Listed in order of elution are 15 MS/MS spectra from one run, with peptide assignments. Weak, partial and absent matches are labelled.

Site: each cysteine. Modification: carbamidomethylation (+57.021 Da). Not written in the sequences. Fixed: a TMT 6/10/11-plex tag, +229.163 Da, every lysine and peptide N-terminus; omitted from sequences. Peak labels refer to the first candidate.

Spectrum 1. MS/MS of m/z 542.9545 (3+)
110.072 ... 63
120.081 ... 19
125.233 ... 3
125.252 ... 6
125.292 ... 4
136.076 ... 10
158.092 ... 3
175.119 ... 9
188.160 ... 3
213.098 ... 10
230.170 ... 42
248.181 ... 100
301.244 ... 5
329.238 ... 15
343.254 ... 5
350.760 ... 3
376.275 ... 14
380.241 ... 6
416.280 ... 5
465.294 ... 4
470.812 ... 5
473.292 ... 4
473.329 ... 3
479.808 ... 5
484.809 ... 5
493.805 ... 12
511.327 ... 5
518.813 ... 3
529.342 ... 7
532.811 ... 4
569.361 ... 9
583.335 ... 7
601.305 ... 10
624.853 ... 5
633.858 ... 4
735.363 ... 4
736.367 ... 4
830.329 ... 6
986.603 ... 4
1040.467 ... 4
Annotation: 175.119 = y1, 830.329 = y6, 1040.467 = y8, 343.254 = b1, 158.092 = y1-NH3, 569.361 = b3-NH3, 120.081 = F immonium, 230.170 = tag ion
Likeliest peptide: LSRPLSCTCFR as its M+1 isotope
P(correct): 80%

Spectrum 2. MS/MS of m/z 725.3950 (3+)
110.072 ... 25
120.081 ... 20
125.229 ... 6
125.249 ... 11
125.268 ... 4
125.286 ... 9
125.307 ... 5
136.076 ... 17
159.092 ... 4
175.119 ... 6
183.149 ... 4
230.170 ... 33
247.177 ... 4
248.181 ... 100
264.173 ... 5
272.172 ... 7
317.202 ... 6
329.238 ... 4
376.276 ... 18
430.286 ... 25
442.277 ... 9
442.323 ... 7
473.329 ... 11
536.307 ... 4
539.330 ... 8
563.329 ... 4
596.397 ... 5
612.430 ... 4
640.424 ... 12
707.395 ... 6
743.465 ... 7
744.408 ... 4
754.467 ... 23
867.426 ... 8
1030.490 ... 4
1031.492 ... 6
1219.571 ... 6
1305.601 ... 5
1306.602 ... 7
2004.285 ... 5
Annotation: 175.119 = y1, 272.172 = y2, 442.277 = y4, 707.395 = y7, 867.426 = y8, 1030.490 = y9, 1305.601 = y12, 317.202 = b1, 430.286 = b2, 640.424 = b4, 754.467 = b5, 612.430 = a4, 110.072 = H immonium, 136.076 = Y immonium, 230.170 = tag ion, 1031.492 = y9 M+1, 1306.602 = y12 M+1
Likeliest peptide: SLPINISSTYCGAHAVPR as its M+2 isotope
P(correct): 90%
Theoretical neutral mass: 2171.1360 Da; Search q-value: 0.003

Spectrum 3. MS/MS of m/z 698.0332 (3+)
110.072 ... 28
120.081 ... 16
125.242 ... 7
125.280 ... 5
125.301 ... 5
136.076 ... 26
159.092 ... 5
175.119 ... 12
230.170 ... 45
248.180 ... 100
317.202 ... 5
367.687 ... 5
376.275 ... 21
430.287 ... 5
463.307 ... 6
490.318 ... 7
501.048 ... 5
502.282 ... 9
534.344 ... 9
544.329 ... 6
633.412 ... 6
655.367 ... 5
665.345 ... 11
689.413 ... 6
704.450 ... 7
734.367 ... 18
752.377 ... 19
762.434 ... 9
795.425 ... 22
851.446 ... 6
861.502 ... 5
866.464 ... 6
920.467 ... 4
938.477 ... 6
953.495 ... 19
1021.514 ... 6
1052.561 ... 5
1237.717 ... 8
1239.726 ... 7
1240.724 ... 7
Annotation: 175.119 = y1, 795.425 = y6, 866.464 = y7, 953.495 = y8, 1052.561 = y9, 502.282 = b3, 665.345 = b4, 752.377 = b5, 851.446 = b6, 938.477 = b7, 734.367 = b5-H2O, 920.467 = b7-H2O, 1021.514 = b8-H2O, 110.072 = H immonium, 136.076 = Y immonium, 159.092 = W immonium, 230.170 = tag ion
Likeliest peptide: ANSYSVSTVSAPSWLHR as its M+1 isotope
P(correct): 99%
Theoretical neutral mass: 2090.0748 Da; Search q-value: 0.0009

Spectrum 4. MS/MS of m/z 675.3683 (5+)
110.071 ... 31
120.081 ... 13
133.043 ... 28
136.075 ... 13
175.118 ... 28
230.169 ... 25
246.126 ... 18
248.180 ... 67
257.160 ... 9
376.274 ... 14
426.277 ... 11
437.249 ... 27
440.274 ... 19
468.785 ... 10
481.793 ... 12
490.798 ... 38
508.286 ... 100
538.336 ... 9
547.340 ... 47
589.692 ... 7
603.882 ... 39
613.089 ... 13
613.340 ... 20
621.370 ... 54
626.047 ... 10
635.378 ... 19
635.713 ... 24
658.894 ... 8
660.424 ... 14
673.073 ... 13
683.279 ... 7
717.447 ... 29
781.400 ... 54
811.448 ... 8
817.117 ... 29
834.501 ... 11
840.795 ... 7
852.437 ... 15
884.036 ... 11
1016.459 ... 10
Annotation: 175.118 = y1, 437.249 = y3, 508.286 = y4, 621.370 = y5, 781.400 = y6, 852.437 = y7, 257.160 = y2-NH3, 110.071 = H immonium, 133.043 = C(cam) immonium, 136.075 = Y immonium, 230.169 = tag ion
Likeliest peptide: ARSPVHTILLNPHVHLMGEDAACIAYVR as its M+3 isotope
P(correct): 60%

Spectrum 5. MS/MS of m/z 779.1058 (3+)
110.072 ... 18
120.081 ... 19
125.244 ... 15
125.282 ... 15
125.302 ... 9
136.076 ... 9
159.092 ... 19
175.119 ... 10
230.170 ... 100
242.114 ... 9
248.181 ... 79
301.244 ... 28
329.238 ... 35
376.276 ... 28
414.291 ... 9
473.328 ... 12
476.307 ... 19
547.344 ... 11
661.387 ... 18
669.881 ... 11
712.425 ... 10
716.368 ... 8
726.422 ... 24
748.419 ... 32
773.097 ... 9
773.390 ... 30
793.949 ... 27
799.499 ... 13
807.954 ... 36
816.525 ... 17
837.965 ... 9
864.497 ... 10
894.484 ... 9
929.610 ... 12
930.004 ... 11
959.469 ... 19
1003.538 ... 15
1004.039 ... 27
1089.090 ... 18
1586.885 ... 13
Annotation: 376.276 = y1, 816.525 = y5, 929.610 = y6, 1586.885 = y12, 793.949 = y12++, 894.484 = y14++, 930.004 = y15++, 1003.538 = y16++, 329.238 = b1, 476.307 = b2, 547.344 = b3, 661.387 = b4, 748.419 = b5, 799.499 = y5-NH3, 301.244 = a1, 773.097 = precursor-NH3+++, 120.081 = F immonium, 230.170 = tag ion, 1004.039 = y16++ M+1
Likeliest peptide: VFANSPETACVLGLNRK as its M+1 isotope
P(correct): 99%
Theoretical neutral mass: 2333.2931 Da; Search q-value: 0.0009

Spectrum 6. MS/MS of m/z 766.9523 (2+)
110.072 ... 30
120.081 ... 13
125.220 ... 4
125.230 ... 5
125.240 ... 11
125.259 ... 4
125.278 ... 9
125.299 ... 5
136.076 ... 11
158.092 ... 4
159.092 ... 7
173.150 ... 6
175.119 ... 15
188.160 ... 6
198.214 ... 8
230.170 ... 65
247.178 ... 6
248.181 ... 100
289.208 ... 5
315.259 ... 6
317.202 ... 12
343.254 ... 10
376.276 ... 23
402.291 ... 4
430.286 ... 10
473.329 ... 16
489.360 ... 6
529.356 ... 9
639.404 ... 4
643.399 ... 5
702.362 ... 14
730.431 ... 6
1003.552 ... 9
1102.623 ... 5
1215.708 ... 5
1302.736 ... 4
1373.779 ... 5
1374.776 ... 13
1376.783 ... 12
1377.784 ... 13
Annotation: 175.119 = y1, 1003.552 = y10, 1102.623 = y11, 317.202 = b1, 430.286 = b2, 529.356 = b3, 643.399 = b4, 730.431 = b5, 1215.708 = b10, 158.092 = y1-NH3, 289.208 = a1, 402.291 = a2, 230.170 = tag ion
Likeliest peptide: SLVNSLSTLAAAR as its M+1 isotope
P(correct): 99%
Theoretical neutral mass: 1530.8932 Da; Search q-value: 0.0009

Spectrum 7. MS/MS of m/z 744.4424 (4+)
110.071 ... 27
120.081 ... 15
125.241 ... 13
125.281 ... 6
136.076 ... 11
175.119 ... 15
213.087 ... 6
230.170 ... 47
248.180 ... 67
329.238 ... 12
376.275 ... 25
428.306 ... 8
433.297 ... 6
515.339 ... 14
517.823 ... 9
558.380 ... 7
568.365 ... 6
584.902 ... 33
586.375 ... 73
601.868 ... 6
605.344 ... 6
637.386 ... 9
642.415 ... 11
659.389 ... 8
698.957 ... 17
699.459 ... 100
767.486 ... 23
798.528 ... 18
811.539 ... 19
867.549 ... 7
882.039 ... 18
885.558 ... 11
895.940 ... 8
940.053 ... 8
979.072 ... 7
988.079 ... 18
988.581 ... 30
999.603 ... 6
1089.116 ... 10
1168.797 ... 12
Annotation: 175.119 = y1, 811.539 = y7, 1168.797 = y8, 584.902 = y8++, 642.415 = y9++, 698.957 = y10++, 767.486 = y11++, 882.039 = y13++, 988.079 = y15++, 329.238 = b1, 428.306 = b2, 515.339 = b3, 586.375 = b4, 699.459 = b5, 798.528 = b6, 885.558 = b7, 999.603 = b8, 979.072 = y15-H2O++, 568.365 = b4-H2O, 867.549 = b7-H2O, 558.380 = a4, 213.087 = internal-PD, 110.071 = H immonium, 230.170 = tag ion, 988.581 = y15++ M+1
Likeliest peptide: VVSALVSNPDTQHLDKPVILTLR as its M+1 isotope
P(correct): 98%
Theoretical neutral mass: 2972.7428 Da; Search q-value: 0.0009

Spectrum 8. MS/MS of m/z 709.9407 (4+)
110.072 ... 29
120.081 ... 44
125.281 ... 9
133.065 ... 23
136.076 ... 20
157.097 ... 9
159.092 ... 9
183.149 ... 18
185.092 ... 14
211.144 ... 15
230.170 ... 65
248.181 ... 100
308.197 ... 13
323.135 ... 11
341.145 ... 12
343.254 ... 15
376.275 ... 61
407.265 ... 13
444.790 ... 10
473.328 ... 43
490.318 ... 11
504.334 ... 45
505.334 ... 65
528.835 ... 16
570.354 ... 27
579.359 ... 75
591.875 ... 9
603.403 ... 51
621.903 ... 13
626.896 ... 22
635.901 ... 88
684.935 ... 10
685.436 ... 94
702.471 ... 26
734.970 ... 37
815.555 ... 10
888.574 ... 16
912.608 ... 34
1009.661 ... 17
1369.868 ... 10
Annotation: 376.275 = y1, 504.334 = y2, 603.403 = y3, 702.471 = y4, 815.555 = y5, 912.608 = y6, 1009.661 = y7, 505.334 = y7++, 888.574 = b4, 444.790 = b4++, 528.835 = b6++, 579.359 = b7++, 635.901 = b8++, 1369.868 = b9, 685.436 = b9++, 734.970 = b10++, 570.354 = b7-H2O++, 626.896 = b8-H2O++, 157.097 = internal-PS-CO, 183.149 = internal-LP-CO, 185.092 = internal-PS, 211.144 = internal-LP, 308.197 = internal-PPL, 407.265 = internal-PPLV, 230.170 = tag ion
Likeliest peptide: KMGLPATIVVPSSSPPLVVQK as its M+1 isotope
P(correct): 99%
Theoretical neutral mass: 2834.7276 Da; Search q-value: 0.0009

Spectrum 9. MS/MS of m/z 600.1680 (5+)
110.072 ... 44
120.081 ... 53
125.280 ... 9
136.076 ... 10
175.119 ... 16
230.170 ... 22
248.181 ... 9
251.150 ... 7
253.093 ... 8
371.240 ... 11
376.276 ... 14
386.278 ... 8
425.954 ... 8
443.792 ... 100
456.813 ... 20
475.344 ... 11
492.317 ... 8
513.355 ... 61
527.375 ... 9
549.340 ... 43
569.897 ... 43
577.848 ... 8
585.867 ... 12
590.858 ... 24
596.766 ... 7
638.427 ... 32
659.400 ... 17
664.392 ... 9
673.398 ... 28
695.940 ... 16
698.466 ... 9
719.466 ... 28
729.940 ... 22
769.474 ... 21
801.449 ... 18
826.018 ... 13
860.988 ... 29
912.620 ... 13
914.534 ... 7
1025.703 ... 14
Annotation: 175.119 = y1, 371.240 = y3, 912.620 = y6, 456.813 = y6++, 1025.703 = y7, 513.355 = y7++, 569.897 = y8++, 638.427 = y9++, 425.954 = y9+++, 695.940 = y10++, 769.474 = y11++, 826.018 = y12++, 386.278 = b3++, 443.792 = b4++, 492.317 = b5++, 549.340 = b6++, 673.398 = b8++, 729.940 = b9++, 860.988 = b11++, 590.858 = b7-H2O++, 664.392 = b8-H2O++, 251.150 = internal-HL, 253.093 = internal-DH, 110.072 = H immonium, 120.081 = F immonium, 230.170 = tag ion
Likeliest peptide: ALKDPNTFLFDHLLALKPVR as its M+1 isotope
P(correct): 99%
Theoretical neutral mass: 2994.7991 Da; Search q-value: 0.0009

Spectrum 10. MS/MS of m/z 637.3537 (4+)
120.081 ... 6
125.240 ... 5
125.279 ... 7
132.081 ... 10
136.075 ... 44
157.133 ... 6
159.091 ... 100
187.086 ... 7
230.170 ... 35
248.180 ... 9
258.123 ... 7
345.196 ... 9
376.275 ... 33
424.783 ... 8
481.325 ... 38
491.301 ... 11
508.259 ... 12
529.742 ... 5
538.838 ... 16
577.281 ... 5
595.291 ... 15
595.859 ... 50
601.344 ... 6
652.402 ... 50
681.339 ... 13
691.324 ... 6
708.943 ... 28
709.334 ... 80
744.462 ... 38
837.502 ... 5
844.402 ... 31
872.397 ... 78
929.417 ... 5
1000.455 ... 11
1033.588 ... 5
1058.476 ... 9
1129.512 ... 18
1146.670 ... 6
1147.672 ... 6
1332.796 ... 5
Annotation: 376.275 = y1, 491.301 = y2, 424.783 = y3++, 481.325 = y4++, 538.838 = y5++, 595.859 = y6++, 652.402 = y7++, 708.943 = y8++, 744.462 = y9++, 837.502 = y10++, 345.196 = b1, 508.259 = b2, 595.291 = b3, 709.334 = b4, 872.397 = b5, 1058.476 = b6, 1129.512 = b7, 577.281 = b3-H2O, 691.324 = b4-H2O, 681.339 = a4, 844.402 = a5, 258.123 = internal-WA, 136.075 = Y immonium, 159.091 = W immonium, 230.170 = tag ion
Likeliest peptide: DYSNYWAIINDLKDK as its M+1 isotope
P(correct): 99%
Theoretical neutral mass: 2544.3833 Da; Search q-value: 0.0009

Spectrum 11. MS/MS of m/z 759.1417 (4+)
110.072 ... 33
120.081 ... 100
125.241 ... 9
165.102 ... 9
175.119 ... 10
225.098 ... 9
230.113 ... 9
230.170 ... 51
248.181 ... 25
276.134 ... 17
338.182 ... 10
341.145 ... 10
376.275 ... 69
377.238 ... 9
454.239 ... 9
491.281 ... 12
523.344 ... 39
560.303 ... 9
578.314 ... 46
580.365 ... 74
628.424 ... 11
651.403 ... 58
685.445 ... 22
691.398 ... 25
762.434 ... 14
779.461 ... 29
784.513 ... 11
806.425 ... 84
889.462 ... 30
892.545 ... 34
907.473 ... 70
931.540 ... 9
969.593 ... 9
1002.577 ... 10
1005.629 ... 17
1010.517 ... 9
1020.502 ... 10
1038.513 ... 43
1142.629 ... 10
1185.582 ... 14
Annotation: 376.275 = y1, 523.344 = y2, 580.365 = y3, 651.403 = y4, 779.461 = y5, 892.545 = y6, 1005.629 = y7, 377.238 = b1, 491.281 = b2, 578.314 = b3, 691.398 = b4, 806.425 = b5, 907.473 = b6, 1038.513 = b7, 1185.582 = b8, 762.434 = y5-NH3, 560.303 = b3-H2O, 889.462 = b6-H2O, 1020.502 = b7-H2O, 1010.517 = a7, 225.098 = internal-SH, 230.113 = internal-TQ, 276.134 = internal-FQ, 338.182 = internal-SHL, 110.072 = H immonium, 120.081 = F immonium, 230.170 = tag ion
Likeliest peptide: FNSIDTMFQETQMSHLLQAGFK as its M+2 isotope
P(correct): 98%
Theoretical neutral mass: 3030.5349 Da; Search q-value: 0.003

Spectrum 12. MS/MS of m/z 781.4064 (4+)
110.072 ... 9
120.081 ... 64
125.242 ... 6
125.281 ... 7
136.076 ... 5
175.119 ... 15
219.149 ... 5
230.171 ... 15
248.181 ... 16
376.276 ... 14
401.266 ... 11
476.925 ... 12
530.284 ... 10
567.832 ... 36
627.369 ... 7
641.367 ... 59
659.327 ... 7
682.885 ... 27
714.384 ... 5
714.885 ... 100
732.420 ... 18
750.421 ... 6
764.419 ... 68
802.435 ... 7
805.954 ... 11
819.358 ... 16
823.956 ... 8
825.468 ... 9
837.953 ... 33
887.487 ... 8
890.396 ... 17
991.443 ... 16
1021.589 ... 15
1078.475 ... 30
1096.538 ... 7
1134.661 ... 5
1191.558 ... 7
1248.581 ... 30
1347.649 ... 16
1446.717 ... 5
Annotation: 175.119 = y1, 530.284 = y4, 659.327 = y5, 819.358 = y6, 890.396 = y7, 991.443 = y8, 1078.475 = y9, 1191.558 = y10, 1248.581 = y11, 1347.649 = y12, 1446.717 = y13, 401.266 = b3++, 1134.661 = b6, 567.832 = b6++, 641.367 = b7++, 714.885 = b8++, 764.419 = b9++, 837.953 = b10++, 887.487 = b11++, 110.072 = H immonium, 120.081 = F immonium, 230.171 = tag ion
Likeliest peptide: KVDFGEFM[Oxidation]VFVVGLSTACEAFHR as its M+2 isotope
P(correct): 99%
Theoretical neutral mass: 3119.5978 Da; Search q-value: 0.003

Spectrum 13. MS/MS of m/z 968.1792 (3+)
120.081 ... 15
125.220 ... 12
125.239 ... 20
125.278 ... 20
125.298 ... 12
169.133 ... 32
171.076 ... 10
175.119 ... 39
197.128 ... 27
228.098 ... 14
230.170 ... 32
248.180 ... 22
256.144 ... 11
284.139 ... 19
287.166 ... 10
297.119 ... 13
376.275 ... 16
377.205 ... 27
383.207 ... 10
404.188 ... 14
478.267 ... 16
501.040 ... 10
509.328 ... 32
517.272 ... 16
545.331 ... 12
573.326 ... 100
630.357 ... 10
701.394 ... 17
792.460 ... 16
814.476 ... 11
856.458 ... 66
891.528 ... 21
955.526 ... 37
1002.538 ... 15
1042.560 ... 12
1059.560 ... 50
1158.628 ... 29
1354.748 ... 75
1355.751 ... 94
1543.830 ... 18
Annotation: 175.119 = y1, 404.188 = y3, 517.272 = y4, 630.357 = y5, 701.394 = y6, 814.476 = y7, 1002.538 = y9, 1059.560 = y10, 1158.628 = y11, 1354.748 = y13, 377.205 = b1, 573.326 = b3, 856.458 = b5, 955.526 = b6, 1042.560 = b7, 509.328 = b3-CH4SO, 792.460 = b5-CH4SO, 891.528 = b6-CH4SO, 545.331 = a3, 169.133 = internal-PV-CO, 197.128 = internal-PV, 256.144 = internal-PW-CO, 284.139 = internal-PW, 383.207 = internal-VPW, 230.170 = tag ion, 1355.751 = y13 M+1
Likeliest peptide: M[Oxidation]PVPWVSGTSASTPVVGGMLALINDR as its M+2 isotope
P(correct): 99%
Theoretical neutral mass: 2899.5139 Da; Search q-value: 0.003

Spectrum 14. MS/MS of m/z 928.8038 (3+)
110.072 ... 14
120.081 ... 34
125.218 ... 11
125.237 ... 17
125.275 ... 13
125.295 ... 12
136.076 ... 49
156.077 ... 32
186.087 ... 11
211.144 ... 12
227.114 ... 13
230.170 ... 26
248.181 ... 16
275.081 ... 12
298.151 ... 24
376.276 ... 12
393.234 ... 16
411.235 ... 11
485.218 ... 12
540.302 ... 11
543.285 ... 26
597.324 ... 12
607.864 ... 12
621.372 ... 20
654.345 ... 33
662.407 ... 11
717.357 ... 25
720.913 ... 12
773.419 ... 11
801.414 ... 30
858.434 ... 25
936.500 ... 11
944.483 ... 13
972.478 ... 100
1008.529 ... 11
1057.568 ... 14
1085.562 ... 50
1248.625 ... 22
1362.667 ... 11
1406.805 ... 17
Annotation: 156.077 = y1, 227.114 = y2, 298.151 = y3, 411.235 = y4, 621.372 = y6, 1008.529 = y9, 393.234 = b1, 540.302 = b2, 597.324 = b3, 654.345 = b4, 801.414 = b5, 858.434 = b6, 972.478 = b7, 1085.562 = b8, 1248.625 = b9, 1362.667 = b10, 773.419 = a5, 944.483 = a7, 1057.568 = a8, 186.087 = internal-NA, 211.144 = internal-PL, 275.081 = internal-CN, 485.218 = internal-LCNP, 110.072 = H immonium, 120.081 = F immonium, 136.076 = Y immonium, 230.170 = tag ion
Likeliest peptide: YFGGFGNLYNAETILCNPLIAAH
P(correct): 99%
Theoretical neutral mass: 2783.3944 Da; Error: -1.7 ppm; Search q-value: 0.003

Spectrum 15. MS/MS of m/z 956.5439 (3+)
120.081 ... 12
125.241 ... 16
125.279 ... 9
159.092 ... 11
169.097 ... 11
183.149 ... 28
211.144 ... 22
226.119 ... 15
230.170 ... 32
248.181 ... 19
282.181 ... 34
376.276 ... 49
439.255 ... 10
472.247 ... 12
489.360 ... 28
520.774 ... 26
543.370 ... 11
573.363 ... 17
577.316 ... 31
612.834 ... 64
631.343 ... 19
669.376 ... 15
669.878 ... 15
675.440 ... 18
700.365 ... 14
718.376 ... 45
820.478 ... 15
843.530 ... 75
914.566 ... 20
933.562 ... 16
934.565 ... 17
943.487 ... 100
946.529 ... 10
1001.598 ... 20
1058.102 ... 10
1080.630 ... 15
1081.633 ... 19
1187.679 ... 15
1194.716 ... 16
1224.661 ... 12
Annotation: 376.276 = y1, 489.360 = y2, 675.440 = y3, 843.530 = y5, 914.566 = y6, 1001.598 = y7, 1187.679 = y8, 631.343 = b4, 718.376 = b5, 943.487 = b7, 1224.661 = b10, 700.365 = b5-H2O, 169.097 = internal-AP, 183.149 = internal-PL-CO, 211.144 = internal-PL, 226.119 = internal-PQ, 282.181 = internal-PLA, 159.092 = W immonium, 230.170 = tag ion
Likeliest peptide: AQAMSPQPLALLASAWSAPAWLK as its M+1 isotope
P(correct): 99%
Theoretical neutral mass: 2865.5981 Da; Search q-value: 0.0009

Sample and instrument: The analysed material came from Gadus morhua. Liver lysed in urea, trypsin digested, TMT 10-plex labelled, high-pH reversed-phase fractionated into 8 fractions, 2-hour nano-LC gradient, Q Exactive HF. Sample details: material: liver. Protein cleavage by trypsin. Fragmentation was done with HCD.